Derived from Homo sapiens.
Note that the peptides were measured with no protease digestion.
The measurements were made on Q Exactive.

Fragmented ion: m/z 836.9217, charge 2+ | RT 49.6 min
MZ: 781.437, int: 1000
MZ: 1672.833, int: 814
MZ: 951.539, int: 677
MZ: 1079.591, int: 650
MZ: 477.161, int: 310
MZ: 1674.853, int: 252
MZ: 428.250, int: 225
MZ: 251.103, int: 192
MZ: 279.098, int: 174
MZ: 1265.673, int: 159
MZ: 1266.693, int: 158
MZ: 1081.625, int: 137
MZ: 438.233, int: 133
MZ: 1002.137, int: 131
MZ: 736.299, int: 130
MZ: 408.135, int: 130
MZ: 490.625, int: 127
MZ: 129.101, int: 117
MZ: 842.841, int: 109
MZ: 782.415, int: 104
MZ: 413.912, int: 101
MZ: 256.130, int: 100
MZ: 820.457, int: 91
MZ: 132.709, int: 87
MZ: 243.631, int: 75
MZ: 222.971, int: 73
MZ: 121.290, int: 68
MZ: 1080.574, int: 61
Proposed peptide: DYESVQGLPAFRYK (prob. 0.90)
Formula: C77H113N19O23; Mass error: +1.9 ppm; Bond coverage: 5 of 13; From protein: Lysosome membrane protein 2 (SCARB2, Q14108); Measured neutral mass: 1671.829 Da; Stretches of unproven order: D1-Y2, S4-V5, G7-L8, P9-K14
Peak annotations: y1-H2O 129.101 | a2 251.103 | b2 279.098 | b3 408.135 | b4-H2O 477.161 | y6 781.437 | y8 951.539 | y9 1079.591 | prec 1672.833